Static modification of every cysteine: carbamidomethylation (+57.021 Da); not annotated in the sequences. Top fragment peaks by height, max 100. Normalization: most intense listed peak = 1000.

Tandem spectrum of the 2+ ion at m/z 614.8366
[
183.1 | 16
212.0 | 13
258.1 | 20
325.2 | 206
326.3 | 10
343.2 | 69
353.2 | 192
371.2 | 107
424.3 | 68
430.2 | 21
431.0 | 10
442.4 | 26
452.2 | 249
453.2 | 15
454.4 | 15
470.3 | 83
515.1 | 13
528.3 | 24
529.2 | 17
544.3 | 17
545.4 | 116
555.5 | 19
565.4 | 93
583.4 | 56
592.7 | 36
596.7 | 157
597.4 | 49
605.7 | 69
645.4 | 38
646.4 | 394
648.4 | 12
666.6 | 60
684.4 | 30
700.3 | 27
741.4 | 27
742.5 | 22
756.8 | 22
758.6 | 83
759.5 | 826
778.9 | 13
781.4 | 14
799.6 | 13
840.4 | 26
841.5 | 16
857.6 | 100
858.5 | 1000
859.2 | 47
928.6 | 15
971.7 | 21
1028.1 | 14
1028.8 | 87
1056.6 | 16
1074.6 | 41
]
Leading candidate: EAGIVLTDFQK[Label:13C(6)15N(2)]
Confidence in the match: 0.99
Modified residues: a heavy SILAC label on K11; Formula: C49[13C]6H89N11[15N]2O18; Theoretical neutral mass: 1227.6591 Da; Mass error: -0.3 ppm; Bonds covered: 7 of 10; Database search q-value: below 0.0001; Protein: NH(3)-dependent NAD(+) synthetase (nadE, A6QIE0); Protein positions: 123-133
Labelled peaks: [(545.4, "y4"), (646.4, "y5"), (759.5, "y6"), (858.5, "y7"), (971.7, "y8"), (1028.8, "y9"), (371.2, "b4"), (470.3, "b5"), (583.4, "b6"), (684.4, "b7"), (1074.6, "b10"), (528.3, "y4-NH3"), (741.4, "y6-H2O"), (353.2, "b4-H2O"), (452.2, "b5-H2O"), (565.4, "b6-H2O"), (666.6, "b7-H2O"), (928.6, "b9-H2O"), (1056.6, "b10-H2O"), (343.2, "a4"), (442.4, "a5"), (453.2, "b5-H2O M+1")]

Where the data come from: Derived from Staphylococcus aureus subsp. aureus str. Newman. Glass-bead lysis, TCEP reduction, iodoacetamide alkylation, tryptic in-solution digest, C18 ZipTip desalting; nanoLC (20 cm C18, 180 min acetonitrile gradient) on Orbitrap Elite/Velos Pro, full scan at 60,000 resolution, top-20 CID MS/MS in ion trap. Conditions of this sample: strain: Newman; material: cells; medium: chemically defined medium without methionine; treatment: methionine addition after methionine deprivation; dose: 10 mM methionine. The proteins were cleaved with trypsin. Fragment tolerance: 0.5 m/z.